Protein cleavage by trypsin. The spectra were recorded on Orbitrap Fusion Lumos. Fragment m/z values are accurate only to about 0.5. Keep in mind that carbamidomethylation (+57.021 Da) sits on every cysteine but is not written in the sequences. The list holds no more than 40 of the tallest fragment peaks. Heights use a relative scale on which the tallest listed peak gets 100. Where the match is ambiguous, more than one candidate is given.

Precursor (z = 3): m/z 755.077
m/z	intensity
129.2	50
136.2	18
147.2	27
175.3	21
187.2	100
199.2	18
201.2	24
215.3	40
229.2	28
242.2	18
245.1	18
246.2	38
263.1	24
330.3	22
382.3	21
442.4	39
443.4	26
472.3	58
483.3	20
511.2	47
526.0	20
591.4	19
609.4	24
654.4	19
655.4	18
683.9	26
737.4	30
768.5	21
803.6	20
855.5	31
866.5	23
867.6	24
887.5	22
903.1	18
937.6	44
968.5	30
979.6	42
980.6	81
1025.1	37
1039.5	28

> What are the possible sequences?
1. TLDEAKLEIAELAEKHPEVK - confident

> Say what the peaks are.
a2 187.2 | y4 472.3 | y1-H2O 129.2 | y8 937.6 | b2 215.3 | y2 246.2 | y18^2 1025.1 | y6 737.4 | y2-NH3 229.2 | y1 147.2 | y18^3 683.9 | y15^2 867.6 | y5 609.4 | y7 866.5 | b3 330.3 | b16-H2O^2 887.5 | y9^2 526.0 | y14^2 803.6 | y5-H2O 591.4 | y16^2 903.1